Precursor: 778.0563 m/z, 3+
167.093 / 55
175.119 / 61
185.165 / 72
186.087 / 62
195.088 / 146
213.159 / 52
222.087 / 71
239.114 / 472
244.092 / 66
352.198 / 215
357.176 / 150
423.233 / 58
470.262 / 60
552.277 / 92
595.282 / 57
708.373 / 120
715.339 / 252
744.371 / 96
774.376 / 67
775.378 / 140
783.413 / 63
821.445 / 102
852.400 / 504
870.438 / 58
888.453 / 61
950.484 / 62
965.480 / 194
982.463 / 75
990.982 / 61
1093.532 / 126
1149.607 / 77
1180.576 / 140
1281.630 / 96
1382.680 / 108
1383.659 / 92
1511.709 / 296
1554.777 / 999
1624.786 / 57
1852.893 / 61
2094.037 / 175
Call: THLQDLIETTSQIHYETFR (almost certain, 99%)
Molecular formula: C103H158N28O34
Bond coverage: 17 of 18
Protein: Septin-type G domain-containing protein (SMACR_07250, A0A8S8ZL70)
Species: Sordaria macrospora
Measured neutral mass: 2331.147 Da
Residues whose order the peaks leave open: T17-F18
Explained peaks: 175.119 (y1) | 239.114 (b2) | 244.092 (internal QD) | 352.198 (b3) | 357.176 (internal LQD) | 423.233 (y3) | 470.262 (internal LQDL) | 552.277 (y4) | 595.282 (b5) | 708.373 (b6) | 715.339 (y5) | 744.371 (y18^3) | 821.445 (b7) | 852.400 (y6) | 950.484 (b8) | 965.480 (y7) | 982.463 (y16-NH3^2) | 990.982 (y16^2) | 1093.532 (y8) | 1180.576 (y9) | 1281.630 (y10) | 1382.680 (y11) | 1511.709 (y12) | 1624.786 (y13) | 1852.893 (y15) | 2094.037 (y17)

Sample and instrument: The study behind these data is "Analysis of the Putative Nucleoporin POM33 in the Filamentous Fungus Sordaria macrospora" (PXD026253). Taxonomy: Sordaria macrospora. Sample conditions: material: mycelium; medium: biomalt maize medium (BMM), liquid; time: 3 days growth; extract: anti-TagRFP-T pulldown, in-gel tryptic digest. Digestion enzyme: trypsin. Recorded on Q Exactive HF. The peak lists were processed by MaxQuant, which moves fragments of known charge to their 1+ m/z.